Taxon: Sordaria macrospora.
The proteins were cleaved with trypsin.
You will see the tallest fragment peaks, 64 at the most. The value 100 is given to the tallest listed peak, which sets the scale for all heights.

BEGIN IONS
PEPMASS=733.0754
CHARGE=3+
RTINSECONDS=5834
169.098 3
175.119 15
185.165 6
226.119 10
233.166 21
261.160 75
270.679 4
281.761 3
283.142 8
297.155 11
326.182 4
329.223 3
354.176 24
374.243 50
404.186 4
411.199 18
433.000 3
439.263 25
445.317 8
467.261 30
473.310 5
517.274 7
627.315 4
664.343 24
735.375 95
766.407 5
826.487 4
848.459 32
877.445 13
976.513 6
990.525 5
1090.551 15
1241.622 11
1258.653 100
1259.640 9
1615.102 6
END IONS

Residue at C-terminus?
Arginine (R)

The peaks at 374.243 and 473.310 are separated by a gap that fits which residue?
Between the peaks lies a gap of 99.067, matching valine (V), for which the residue mass is 99.068.

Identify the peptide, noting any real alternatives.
{"LFLVPGAAGIPANQIAFLNDR": "99%"}

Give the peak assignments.
175.119: y1, 404.186: y3, 517.274: y4, 664.343: y5, 735.375: y6, 848.459: y7, 976.513: y8, 1090.551: y9, 1258.653: y11, 261.160: b2, 374.243: b3, 473.310: b4, 826.487: b9, 1241.622: y11-NH3, 233.166: a2, 445.317: a4, 169.098: internal-PA, 226.119: internal-PGA, 283.142: internal-PAN, 297.155: internal-PGAA, 354.176: internal-PGAAG, 411.199: internal-PANQ, 467.261: internal-PGAAGI

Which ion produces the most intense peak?
m/z 1258.653 is y11: the last 11 residues (PANQIAFLNDR), charge 1+.

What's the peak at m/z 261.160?
Peak m/z 261.160 -> b2: the first 2 residues (LF), charge 1+.

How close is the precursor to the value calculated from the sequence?
We calculate m/z 733.0758, so the error is -0.5 ppm.

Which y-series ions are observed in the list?
y1, y3, y4, y5, y6, y7, y8, y9 and y11.